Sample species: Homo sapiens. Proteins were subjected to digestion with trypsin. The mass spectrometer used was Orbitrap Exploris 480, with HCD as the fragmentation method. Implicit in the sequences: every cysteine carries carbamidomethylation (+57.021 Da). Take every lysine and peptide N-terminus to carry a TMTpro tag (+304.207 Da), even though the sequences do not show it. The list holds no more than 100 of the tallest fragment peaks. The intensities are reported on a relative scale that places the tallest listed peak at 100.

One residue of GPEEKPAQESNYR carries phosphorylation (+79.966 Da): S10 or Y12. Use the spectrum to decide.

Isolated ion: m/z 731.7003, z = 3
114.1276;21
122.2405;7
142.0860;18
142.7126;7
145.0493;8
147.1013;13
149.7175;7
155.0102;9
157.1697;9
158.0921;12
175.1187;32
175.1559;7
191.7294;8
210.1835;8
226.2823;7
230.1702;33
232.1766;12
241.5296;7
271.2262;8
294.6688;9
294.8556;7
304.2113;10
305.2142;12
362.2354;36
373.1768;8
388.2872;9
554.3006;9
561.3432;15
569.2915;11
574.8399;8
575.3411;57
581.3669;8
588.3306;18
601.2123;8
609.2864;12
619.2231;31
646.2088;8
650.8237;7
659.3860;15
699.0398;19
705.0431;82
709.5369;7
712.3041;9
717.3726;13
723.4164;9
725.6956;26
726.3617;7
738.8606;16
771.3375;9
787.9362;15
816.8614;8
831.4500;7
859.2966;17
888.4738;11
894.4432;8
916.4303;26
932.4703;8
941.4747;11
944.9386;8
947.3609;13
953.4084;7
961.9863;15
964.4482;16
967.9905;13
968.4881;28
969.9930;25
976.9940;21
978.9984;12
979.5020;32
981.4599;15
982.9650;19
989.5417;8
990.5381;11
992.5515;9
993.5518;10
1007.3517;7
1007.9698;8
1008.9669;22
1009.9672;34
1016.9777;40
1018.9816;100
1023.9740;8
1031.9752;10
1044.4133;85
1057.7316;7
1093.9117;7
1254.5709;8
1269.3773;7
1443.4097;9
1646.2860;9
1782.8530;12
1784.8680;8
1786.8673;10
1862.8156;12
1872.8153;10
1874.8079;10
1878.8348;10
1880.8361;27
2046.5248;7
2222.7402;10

The peptide is GPEEKPAQESNY[Phospho]R, with the modification on Y12. Agreement with b10²⁺ at 831.4500 and b11²⁺ at 888.4738 is found for Y12 but not for S10.

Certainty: high, 99%
Peaks accounted for: y1-NH3 = 158.09, y1 = 175.12, whole tag = 305.21, b1 = 362.24, b5²⁺ = 575.34, b3 = 588.33, y4-H2O = 601.21, y4 = 619.22, b7²⁺ = 659.39, parent-H3PO4³⁺ = 699.04, b4 = 717.37, b8²⁺ = 723.42, parent-H2O³⁺ = 725.70, y9²⁺ = 738.86, b9²⁺ = 787.94, b10²⁺ = 831.45, y6-NH3 = 859.30, b11²⁺ = 888.47, y12²⁺ = 916.43, y7 = 947.36, y8 = 1044.41